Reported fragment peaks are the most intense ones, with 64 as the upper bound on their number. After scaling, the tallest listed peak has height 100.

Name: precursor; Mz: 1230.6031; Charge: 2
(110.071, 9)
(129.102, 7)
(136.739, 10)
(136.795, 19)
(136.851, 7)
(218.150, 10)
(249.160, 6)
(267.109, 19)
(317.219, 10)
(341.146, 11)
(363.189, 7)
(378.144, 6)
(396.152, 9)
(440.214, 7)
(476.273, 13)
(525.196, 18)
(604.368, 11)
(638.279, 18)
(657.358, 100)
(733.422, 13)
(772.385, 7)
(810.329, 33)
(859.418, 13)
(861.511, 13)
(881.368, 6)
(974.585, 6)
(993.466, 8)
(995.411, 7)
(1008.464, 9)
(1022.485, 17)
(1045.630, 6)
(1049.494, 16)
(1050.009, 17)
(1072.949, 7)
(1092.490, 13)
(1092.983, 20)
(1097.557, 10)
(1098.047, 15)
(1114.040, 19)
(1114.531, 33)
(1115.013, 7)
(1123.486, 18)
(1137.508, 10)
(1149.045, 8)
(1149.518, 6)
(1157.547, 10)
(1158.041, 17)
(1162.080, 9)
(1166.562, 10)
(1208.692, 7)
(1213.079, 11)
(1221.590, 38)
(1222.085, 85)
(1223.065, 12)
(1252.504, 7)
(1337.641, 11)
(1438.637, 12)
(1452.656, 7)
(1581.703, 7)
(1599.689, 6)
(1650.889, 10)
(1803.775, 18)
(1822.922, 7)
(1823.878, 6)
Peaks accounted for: 363.189: y3; 476.273: y4; 604.368: y5; 861.511: y7; 974.585: y8; 1045.630: y9; 1208.692: y10; 1650.889: y14; 1822.922: y16; 1097.557: y19++; 1162.080: y20++; 267.109: b2; 396.152: b3; 525.196: b4; 638.279: b5; 810.329: b7; 881.368: b8; 995.411: b9; 1252.504: b11; 1599.689: b14; 1114.040: b19++; 1157.547: b20++; 129.102: y1-H2O; 378.144: b3-H2O; 1581.703: b14-H2O; 1149.045: b20-NH3++; 1221.590: precursor-H2O++; 1222.085: precursor-NH3++; 110.071: immonium H; 1158.041: b20++ M+1
Peptide: HEEELGDANQEYALKEKIESK
Estimated probability: 0.99
Mods: none
Molecular formula: C105H166N28O40
Monoisotopic mass: 2459.1816 Da
Mass error: +4.1 ppm
Explained intensity: 46%
Bond coverage: 17 of 20
Protein: Transcription factor S (rpm, Q6LXC3)
Location: 26-46
Order not shown by the fragments: G6-D7, Q10-E11, K15-E16
Probably co-isolated: YLSGENSKEDSLDYSDPNEVAK (2+, m/z 1230.55): 218.150: y2; 317.219: y3; 657.358: y6; 772.385: y7; 859.418: y8; 1008.464: b9; 1022.485: y9; 1137.508: y10; 1438.637: b13; 1452.656: y13

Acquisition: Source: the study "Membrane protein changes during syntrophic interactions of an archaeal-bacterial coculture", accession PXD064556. Species listed for the study: Nitratidesulfovibrio vulgaris str. Hildenborough and Methanococcus maripaludis S2. The sample: treatment: monoculture; material: whole cells; medium: CCMA medium, anaerobic, 37 °C; time: stationary phase. enzyme=trypsin. Instrument: Orbitrap Exploris 480; fragmentation: HCD.